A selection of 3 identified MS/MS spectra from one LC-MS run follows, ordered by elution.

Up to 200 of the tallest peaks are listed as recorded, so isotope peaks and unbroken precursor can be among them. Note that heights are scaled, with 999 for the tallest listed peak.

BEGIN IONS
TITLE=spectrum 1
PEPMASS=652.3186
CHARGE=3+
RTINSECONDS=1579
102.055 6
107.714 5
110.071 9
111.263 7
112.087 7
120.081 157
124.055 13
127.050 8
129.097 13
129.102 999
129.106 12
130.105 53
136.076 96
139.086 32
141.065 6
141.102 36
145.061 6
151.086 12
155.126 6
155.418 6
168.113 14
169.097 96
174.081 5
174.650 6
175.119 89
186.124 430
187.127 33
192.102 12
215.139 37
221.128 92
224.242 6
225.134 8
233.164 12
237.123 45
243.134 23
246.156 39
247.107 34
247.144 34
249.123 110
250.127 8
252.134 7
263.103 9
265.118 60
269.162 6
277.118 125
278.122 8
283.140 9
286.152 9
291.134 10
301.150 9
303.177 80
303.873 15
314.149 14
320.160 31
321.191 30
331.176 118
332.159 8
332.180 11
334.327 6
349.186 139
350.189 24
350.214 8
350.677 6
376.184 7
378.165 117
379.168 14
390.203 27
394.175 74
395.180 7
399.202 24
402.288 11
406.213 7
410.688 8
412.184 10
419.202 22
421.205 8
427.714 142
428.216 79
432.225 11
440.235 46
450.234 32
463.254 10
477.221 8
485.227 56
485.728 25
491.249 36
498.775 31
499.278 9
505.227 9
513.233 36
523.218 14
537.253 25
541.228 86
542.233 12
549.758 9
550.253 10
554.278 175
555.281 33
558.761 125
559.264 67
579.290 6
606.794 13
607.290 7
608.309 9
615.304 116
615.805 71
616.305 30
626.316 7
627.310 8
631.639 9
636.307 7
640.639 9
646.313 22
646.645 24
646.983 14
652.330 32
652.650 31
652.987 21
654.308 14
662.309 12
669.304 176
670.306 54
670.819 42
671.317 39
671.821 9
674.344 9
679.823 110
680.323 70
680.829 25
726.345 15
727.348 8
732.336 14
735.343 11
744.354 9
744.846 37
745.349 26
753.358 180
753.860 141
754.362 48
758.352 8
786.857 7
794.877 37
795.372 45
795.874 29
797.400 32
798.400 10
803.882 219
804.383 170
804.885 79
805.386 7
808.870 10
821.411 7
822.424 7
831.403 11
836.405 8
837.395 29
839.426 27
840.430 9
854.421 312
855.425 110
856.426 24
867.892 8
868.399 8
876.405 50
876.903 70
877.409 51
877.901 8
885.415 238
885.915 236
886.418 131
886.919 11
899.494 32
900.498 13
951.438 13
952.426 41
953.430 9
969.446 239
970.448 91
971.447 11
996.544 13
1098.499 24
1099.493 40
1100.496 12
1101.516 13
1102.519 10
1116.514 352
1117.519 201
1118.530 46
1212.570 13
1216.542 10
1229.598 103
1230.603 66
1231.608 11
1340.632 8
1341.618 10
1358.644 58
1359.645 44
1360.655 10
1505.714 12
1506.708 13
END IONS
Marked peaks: 175.119 y_1+, 303.177 y_2+, 440.235 y_3+, 554.278 y_4+, 669.304 y_5+, 797.400 y_6+, 399.202 y_6++, 854.421 y_7+, 427.714 y_7++, 969.446 y_8+, 485.227 y_8++, 1116.514 y_9+, 558.761 y_9++, 1229.598 y_10+, 615.304 y_10++, 1358.644 y_11+, 679.823 y_11++, 1505.714 y_12+, 753.358 y_12++, 803.882 y_13++, 885.415 y_14++, 186.124 b_2+, 349.186 b_3+, 450.234 b_4+, 726.345 b_6+, 839.426 b_7+, 1101.516 b_9+, 758.352 b_13++, 286.152 y_2-NH3+, 537.253 y_4-NH3+, 836.405 y_7-H2O+, 837.395 y_7-NH3+, 419.202 y_7-NH3++, 951.438 y_8-H2O+, 952.426 y_8-NH3+, 1098.499 y_9-H2O+, 1099.493 y_9-NH3+, 549.758 y_9-H2O++, 550.253 y_9-NH3++, 1212.570 y_10-NH3+, 606.794 y_10-NH3++, 1340.632 y_11-H2O+, 1341.618 y_11-NH3+, 670.819 y_11-H2O++, 744.354 y_12-H2O++, 744.846 y_12-NH3++, 794.877 y_13-H2O++, 795.372 y_13-NH3++, 876.405 y_14-H2O++, 876.903 y_14-NH3++, 168.113 b_2-H2O+, 169.097 b_2-NH3+, 331.176 b_3-H2O+, 332.159 b_3-NH3+, 432.225 b_4-H2O+, 579.290 b_5-H2O+, 821.411 b_7-H2O+, 321.191 a_3+, 646.313 precursor-H2O+++, 215.139 int(EI-CO), 221.128 int(TF-CO), 237.123 int(YT-CO), 243.134 int(EI), 247.107 int(YT-H2O), 249.123 int(TF), 263.103 int(FD), 265.118 int(YT), 277.118 int(FE), 301.150 int(DGK), 376.184 int(IFD), 378.165 int(TFE), 390.203 int(FEI), 394.175 int(YTF-H2O), 412.184 int(YTF), 491.249 int(TFEI), 505.227 int(EIFD), 541.228 int(YTFE), 102.055 imm(E), 110.071 imm(H), 112.087 imm(R-NH3), 120.081 imm(F), 136.076 imm(Y), 187.127 b_2+ M+1, 250.127 int(TF) M+1, 278.122 int(FE) M+1, 332.180 b_3-H2O+ M+1, 350.189 b_3+ M+1, 379.168 int(TFE) M+1, 395.180 int(YTF-H2O) M+1, 428.216 y_7++ M+1, 485.728 y_8++ M+1, 542.233 int(YTFE) M+1, 555.281 y_4+ M+1, 559.264 y_9++ M+1, 607.290 y_10-NH3++ M+1, 615.805 y_10++ M+1, 616.305 y_10++ M+2, 646.645 precursor-H2O+++ M+1, 646.983 precursor-H2O+++ M+2, 670.306 y_5+ M+1, 671.317 y_11-H2O++ M+1, 671.821 y_11-H2O++ M+2, 680.323 y_11++ M+1, 680.829 y_11++ M+2, 727.348 b_6+ M+1, 745.349 y_12-NH3++ M+1, 753.860 y_12++ M+1, 754.362 y_12++ M+2, 795.874 y_13-NH3++ M+1, 798.400 y_6+ M+1, 804.383 y_13++ M+1, 804.885 y_13++ M+2, 805.386 y_13++ M+3, 840.430 b_7+ M+1, 855.425 y_7+ M+1, 856.426 y_7+ M+2, 877.409 y_14-NH3++ M+1, 885.915 y_14++ M+1, 886.418 y_14++ M+2, 886.919 y_14++ M+3, 953.430 y_8-NH3+ M+1, 970.448 y_8+ M+1, 971.447 y_8+ M+2, 1100.496 y_9-NH3+ M+1, 1102.519 b_9+ M+1, 1117.519 y_9+ M+1, 1118.530 y_9+ M+2, 1230.603 y_10+ M+1, 1231.608 y_10+ M+2, 1359.645 y_11+ M+1, 1360.655 y_11+ M+2, 1506.708 y_12+ M+1
Interpretation: GKYTFEIFDGKDNHQR
Probability correct: 0.99
Close rivals: n/a
Calculated mass: 1953.9333 Da
Species: Homo sapiens

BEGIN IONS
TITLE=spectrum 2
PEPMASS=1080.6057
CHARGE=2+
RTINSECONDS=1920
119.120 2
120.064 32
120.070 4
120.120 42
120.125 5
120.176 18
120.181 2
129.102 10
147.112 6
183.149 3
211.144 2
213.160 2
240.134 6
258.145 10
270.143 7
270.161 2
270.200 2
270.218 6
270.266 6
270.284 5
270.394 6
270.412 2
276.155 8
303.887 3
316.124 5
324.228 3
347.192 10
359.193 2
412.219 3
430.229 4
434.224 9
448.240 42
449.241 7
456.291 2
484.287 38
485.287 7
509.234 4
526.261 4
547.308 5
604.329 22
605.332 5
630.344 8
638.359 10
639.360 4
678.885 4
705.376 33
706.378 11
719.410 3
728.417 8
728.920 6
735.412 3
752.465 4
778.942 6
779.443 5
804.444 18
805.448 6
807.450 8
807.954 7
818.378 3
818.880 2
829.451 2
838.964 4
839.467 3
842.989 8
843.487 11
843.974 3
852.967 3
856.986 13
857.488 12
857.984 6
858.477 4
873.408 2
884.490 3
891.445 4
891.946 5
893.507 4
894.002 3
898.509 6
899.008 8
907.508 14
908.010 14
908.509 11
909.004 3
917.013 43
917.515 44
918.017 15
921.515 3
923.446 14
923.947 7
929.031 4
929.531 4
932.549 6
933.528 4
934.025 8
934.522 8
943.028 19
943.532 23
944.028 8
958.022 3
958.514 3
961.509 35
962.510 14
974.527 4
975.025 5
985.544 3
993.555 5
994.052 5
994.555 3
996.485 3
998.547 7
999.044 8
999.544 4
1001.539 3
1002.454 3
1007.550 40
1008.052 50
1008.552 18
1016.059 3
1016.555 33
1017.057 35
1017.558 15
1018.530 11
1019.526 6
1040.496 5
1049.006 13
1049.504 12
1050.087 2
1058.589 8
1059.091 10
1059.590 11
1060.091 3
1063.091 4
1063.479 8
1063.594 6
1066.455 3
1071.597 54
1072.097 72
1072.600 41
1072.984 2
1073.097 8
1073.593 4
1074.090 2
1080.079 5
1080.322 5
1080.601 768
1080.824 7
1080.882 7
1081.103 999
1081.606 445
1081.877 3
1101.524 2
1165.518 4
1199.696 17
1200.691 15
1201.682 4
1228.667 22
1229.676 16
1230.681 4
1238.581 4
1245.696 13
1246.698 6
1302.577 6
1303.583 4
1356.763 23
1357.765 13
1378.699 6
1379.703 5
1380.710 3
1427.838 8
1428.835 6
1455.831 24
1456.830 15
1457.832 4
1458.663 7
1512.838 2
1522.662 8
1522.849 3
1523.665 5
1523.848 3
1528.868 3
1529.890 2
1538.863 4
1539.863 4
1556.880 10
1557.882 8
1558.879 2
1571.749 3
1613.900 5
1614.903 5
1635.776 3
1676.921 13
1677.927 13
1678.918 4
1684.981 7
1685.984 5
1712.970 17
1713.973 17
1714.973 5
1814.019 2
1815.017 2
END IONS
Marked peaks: 147.112 y_1+, 276.155 y_2+, 347.192 y_3+, 448.240 y_4+, 547.308 y_5+, 604.329 y_6+, 705.376 y_7+, 804.444 y_8+, 1199.696 y_12+, 1522.849 y_15+, 1676.921 y_17+, 838.964 y_17++, 917.013 y_18++, 974.527 y_19++, 213.160 b_2+, 484.287 b_4+, 638.359 b_6+, 735.412 b_7+, 961.509 b_9+, 1018.530 b_10+, 1228.667 b_12+, 1356.763 b_13+, 678.885 b_13++, 1455.831 b_14+, 728.417 b_14++, 1556.880 b_15+, 778.942 b_15++, 1613.900 b_16+, 807.450 b_16++, 1712.970 b_17+, 856.986 b_17++, 1814.019 b_18+, 907.508 b_18++, 943.028 b_19++, 1007.550 b_20++, 129.102 y_1-H2O+, 258.145 y_2-H2O+, 430.229 y_4-H2O+, 719.410 b_14-H2O++, 1538.863 b_15-H2O+, 898.509 b_18-H2O++, 934.025 b_19-H2O++, 998.547 b_20-H2O++, 456.291 a_4+, 1427.838 a_14+, 1684.981 a_17+, 1071.597 precursor-H2O++, 1080.601 precursor++, 183.149 int(PL-CO), 211.144 int(PL), 359.193 int(TGVT), 449.241 y_4+ M+1, 485.287 b_4+ M+1, 605.332 y_6+ M+1, 639.360 b_6+ M+1, 706.378 y_7+ M+1, 728.920 b_14++ M+1, 779.443 b_15++ M+1, 805.448 y_8+ M+1, 807.954 b_16++ M+1, 839.467 y_17++ M+1, 857.488 b_17++ M+1, 857.984 b_17++ M+2, 899.008 b_18-H2O++ M+1, 908.010 b_18++ M+1, 908.509 b_18++ M+2, 909.004 b_18++ M+3, 917.515 y_18++ M+1, 918.017 y_18++ M+2, 934.522 b_19-H2O++ M+1, 943.532 b_19++ M+1, 944.028 b_19++ M+2, 962.510 b_9+ M+1, 975.025 y_19++ M+1, 999.044 b_20-H2O++ M+1, 999.544 b_20-H2O++ M+2, 1008.052 b_20++ M+1, 1008.552 b_20++ M+2, 1019.526 b_10+ M+1, 1072.097 precursor-H2O++ M+1, 1072.600 precursor-H2O++ M+2, 1073.097 precursor-H2O++ M+3, 1081.103 precursor++ M+1, 1081.606 precursor++ M+2, 1200.691 y_12+ M+1, 1229.676 b_12+ M+1, 1230.681 b_12+ M+2, 1357.765 b_13+ M+1, 1428.835 a_14+ M+1, 1456.830 b_14+ M+1, 1457.832 b_14+ M+2, 1523.848 y_15+ M+1, 1539.863 b_15-H2O+ M+1, 1557.882 b_15+ M+1, 1558.879 b_15+ M+2, 1614.903 b_16+ M+1, 1677.927 y_17+ M+1, 1678.918 y_17+ M+2, 1685.984 a_17+ M+1, 1713.973 b_17+ M+1, 1714.973 b_17+ M+2, 1815.017 b_18+ M+1
Interpretation: VLDRPGPPEGPLKVTGVTAEK
Probability correct: 0.99
Close rivals: n/a
Calculated mass: 2159.1950 Da
Species: Homo sapiens

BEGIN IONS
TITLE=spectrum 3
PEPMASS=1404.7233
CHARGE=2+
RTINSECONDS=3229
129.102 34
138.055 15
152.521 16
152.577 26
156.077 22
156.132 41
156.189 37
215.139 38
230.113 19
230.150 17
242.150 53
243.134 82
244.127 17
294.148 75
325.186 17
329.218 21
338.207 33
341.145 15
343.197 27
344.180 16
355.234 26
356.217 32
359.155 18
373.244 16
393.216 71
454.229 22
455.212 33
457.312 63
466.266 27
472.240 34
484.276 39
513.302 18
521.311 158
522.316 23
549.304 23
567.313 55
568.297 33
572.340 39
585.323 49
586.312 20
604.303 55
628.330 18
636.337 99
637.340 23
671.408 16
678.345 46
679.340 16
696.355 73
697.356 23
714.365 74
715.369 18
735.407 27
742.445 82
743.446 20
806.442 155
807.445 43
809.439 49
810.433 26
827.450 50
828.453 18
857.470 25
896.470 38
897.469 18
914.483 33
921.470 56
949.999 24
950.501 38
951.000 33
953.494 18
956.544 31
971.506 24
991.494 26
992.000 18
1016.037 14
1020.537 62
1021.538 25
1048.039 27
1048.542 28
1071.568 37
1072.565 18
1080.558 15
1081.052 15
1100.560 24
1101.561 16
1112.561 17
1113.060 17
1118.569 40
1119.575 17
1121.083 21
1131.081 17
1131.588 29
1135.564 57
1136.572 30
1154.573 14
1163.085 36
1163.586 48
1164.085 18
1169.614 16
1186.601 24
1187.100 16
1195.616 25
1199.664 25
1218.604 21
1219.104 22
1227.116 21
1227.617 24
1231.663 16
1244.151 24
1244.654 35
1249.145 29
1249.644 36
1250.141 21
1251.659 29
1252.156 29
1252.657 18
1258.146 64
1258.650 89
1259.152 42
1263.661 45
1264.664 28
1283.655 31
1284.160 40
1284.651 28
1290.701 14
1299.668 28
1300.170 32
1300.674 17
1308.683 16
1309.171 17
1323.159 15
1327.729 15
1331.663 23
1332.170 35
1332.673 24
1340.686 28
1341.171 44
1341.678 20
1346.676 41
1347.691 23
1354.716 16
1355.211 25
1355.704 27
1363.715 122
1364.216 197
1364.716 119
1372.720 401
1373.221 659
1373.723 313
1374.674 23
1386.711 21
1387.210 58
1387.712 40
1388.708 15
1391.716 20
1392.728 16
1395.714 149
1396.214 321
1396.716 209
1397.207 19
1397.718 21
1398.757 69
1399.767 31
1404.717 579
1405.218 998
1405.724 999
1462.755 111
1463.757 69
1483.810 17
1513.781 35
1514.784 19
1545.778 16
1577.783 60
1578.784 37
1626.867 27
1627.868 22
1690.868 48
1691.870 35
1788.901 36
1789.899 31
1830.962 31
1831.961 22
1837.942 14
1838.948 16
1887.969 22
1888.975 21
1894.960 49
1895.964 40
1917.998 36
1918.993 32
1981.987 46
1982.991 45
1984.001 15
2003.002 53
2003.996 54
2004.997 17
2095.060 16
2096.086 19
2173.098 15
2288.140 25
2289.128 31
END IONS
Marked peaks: 294.148 y_2+, 393.216 y_3+, 521.311 y_4+, 636.337 y_5+, 735.407 y_6+, 806.442 y_7+, 921.470 y_8+, 1020.537 y_9+, 1135.564 y_10+, 1263.661 y_11+, 1391.716 y_12+, 1462.755 y_13+, 1577.783 y_14+, 1690.868 y_15+, 1837.942 y_16+, 1894.960 y_17+, 1981.987 y_18+, 991.494 y_18++, 2095.060 y_19+, 1048.039 y_19++, 1112.561 y_20++, 1163.085 y_21++, 1227.116 y_22++, 1283.655 y_23++, 243.134 b_2+, 356.217 b_3+, 484.276 b_4+, 585.323 b_5+, 714.365 b_6+, 827.450 b_7+, 914.483 b_8+, 971.506 b_9+, 1118.569 b_10+, 1231.663 b_11+, 1346.676 b_12+, 1545.778 b_14+, 1788.901 b_16+, 1887.969 b_17+, 2003.002 b_18+, 2173.098 b_20+, 2288.140 b_21+, 1258.146 b_23++, 1331.663 b_24++, 129.102 y_1-H2O+, 230.150 y_2-CH4SO+, 329.218 y_3-CH4SO+, 457.312 y_4-CH4SO+, 572.340 y_5-CH4SO+, 671.408 y_6-CH4SO+, 742.445 y_7-CH4SO+, 857.470 y_8-CH4SO+, 956.544 y_9-CH4SO+, 1071.568 y_10-CH4SO+, 1199.664 y_11-CH4SO+, 1398.757 y_13-CH4SO+, 1513.781 y_14-CH4SO+, 1626.867 y_15-CH4SO+, 1830.962 y_17-CH4SO+, 1917.998 y_18-CH4SO+, 1016.037 y_19-CH4SO++, 1080.558 y_20-CH4SO++, 1131.081 y_21-CH4SO++, 1154.573 y_21-NH3++, 1218.604 y_22-NH3++, 1251.659 y_23-CH4SO++, 338.207 b_3-H2O+, 466.266 b_4-H2O+, 567.313 b_5-H2O+, 568.297 b_5-NH3+, 809.439 b_7-H2O+, 896.470 b_8-H2O+, 953.494 b_9-H2O+, 1100.560 b_10-H2O+, 1249.145 b_23-H2O++, 1323.159 b_24-NH3++, 215.139 a_2+, 1372.720 precursor-CH4SO++, 1395.714 precursor-H2O++, 1396.214 precursor-NH3++, 1404.717 precursor++, 230.113 int(QT), 242.150 int(LQ), 244.127 int(KD), 325.186 int(LQT-H2O), 341.145 int(QTE-H2O), 343.197 int(LQT), 344.180 int(TEL), 355.234 int(LLQ), 359.155 int(QTE), 472.240 int(LQTE), 522.316 y_4+ M+1, 637.340 y_5+ M+1, 715.369 b_6+ M+1, 743.446 y_7-CH4SO+ M+1, 807.445 y_7+ M+1, 828.453 b_7+ M+1, 897.469 b_8-H2O+ M+1, 992.000 y_18++ M+1, 1021.538 y_9+ M+1, 1048.542 y_19++ M+1, 1072.565 y_10-CH4SO+ M+1, 1081.052 y_20-CH4SO++ M+1, 1101.561 b_10-H2O+ M+1, 1113.060 y_20++ M+1, 1119.575 b_10+ M+1, 1131.588 y_21-CH4SO++ M+1, 1136.572 y_10+ M+1, 1163.586 y_21++ M+1, 1164.085 y_21++ M+2, 1219.104 y_22-NH3++ M+1, 1227.617 y_22++ M+1, 1249.644 b_23-H2O++ M+1, 1250.141 b_23-H2O++ M+2, 1252.156 y_23-CH4SO++ M+1, 1252.657 y_23-CH4SO++ M+2, 1258.650 b_23++ M+1, 1259.152 b_23++ M+2, 1264.664 y_11+ M+1, 1284.160 y_23++ M+1, 1284.651 y_23++ M+2, 1332.170 b_24++ M+1, 1332.673 b_24++ M+2, 1373.221 precursor-CH4SO++ M+1, 1373.723 precursor-CH4SO++ M+2, 1392.728 y_12+ M+1, 1396.716 precursor-NH3++ M+1, 1397.207 precursor-NH3++ M+2, 1397.718 precursor-NH3++ M+3, 1399.767 y_13-CH4SO+ M+1, 1405.218 precursor++ M+1, 1405.724 precursor++ M+2, 1463.757 y_13+ M+1, 1514.784 y_14-CH4SO+ M+1, 1578.784 y_14+ M+1, 1627.868 y_15-CH4SO+ M+1, 1691.870 y_15+ M+1, 1789.899 b_16+ M+1, 1831.961 y_17-CH4SO+ M+1, 1838.948 y_16+ M+1, 1888.975 b_17+ M+1, 1895.964 y_17+ M+1, 1918.993 y_18-CH4SO+ M+1, 1982.991 y_18+ M+1, 1984.001 y_18+ M+2, 2003.996 b_18+ M+1, 2004.997 b_18+ M+2, 2289.128 b_21+ M+1
Interpretation: ELLQTELSGFLDAQKDVDAVDKVM(ox)K
Probability correct: 0.99
Close rivals: n/a
Calculated mass: 2807.4263 Da
Species: Homo sapiens

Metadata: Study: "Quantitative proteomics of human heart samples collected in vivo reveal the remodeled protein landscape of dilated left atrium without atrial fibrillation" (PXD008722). Biological source: Homo sapiens. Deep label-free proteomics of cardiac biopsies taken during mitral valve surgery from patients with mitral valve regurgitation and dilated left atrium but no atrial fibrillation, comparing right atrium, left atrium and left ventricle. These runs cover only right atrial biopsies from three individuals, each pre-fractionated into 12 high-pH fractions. Recorded for this sample: material: right atrium biopsy; clinical group: mitral valve regurgitation; fraction: 8. Cleavage enzyme: trypsin. Instrument = Q Exactive; fragmentation = HCD.